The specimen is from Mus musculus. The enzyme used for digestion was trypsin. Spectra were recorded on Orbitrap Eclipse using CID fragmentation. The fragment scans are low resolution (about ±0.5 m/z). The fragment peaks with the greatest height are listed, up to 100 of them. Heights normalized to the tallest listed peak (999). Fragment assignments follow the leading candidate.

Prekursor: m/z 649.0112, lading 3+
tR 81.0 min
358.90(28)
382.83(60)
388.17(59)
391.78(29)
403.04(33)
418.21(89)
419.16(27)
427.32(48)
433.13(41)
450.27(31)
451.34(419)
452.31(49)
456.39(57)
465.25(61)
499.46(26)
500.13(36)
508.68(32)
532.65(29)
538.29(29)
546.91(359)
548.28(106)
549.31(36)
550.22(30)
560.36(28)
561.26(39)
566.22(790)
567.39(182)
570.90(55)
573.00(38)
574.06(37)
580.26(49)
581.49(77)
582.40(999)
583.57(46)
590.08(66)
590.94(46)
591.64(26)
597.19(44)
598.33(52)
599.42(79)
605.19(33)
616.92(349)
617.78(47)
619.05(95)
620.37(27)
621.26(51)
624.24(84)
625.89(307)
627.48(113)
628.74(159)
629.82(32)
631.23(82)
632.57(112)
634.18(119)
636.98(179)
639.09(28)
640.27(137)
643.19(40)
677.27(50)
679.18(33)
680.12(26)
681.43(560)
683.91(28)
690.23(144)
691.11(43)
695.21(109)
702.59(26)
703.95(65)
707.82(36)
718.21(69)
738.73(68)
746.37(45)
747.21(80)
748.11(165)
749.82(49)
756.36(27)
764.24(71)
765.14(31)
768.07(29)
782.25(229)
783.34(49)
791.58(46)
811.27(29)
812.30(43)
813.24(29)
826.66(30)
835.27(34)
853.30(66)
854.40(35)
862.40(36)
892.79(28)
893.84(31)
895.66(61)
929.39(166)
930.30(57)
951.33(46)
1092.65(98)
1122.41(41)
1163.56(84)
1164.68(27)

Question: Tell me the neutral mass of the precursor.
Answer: M = (m/z − 1.00728) × 3 = 1944.012 Da.

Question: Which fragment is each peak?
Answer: y7^2 or b7^2 = 582.40, y2 = 566.22, b3 or b9-18^2 = 681.43, y1 = 451.34, b6^2 = 546.91, b8-18^2 = 616.92, b8^2 = 625.89, y4 or b4 = 782.25, y2 M+1 = 567.39, b5 = 929.39, b10^2 or y10-18^2 = 748.11, b9^2 = 690.23, y8^2 = 632.57, y3 = 695.21, y2-18 = 548.28, b6 = 1092.65, y5-18^2 = 418.21, y8-17^2 or y8-18^2 = 624.24, y7 or b7 = 1163.56, y5 = 853.30, b5 M+1 = 930.30, y1 M+1 = 452.31, y5 M+1 = 854.40

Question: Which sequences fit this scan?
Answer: [TMTpro]-QTFTFYASEDK[TMTpro] (very high)

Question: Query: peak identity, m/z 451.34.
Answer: m/z 451.34: y1, the last residue (K), charge 1+.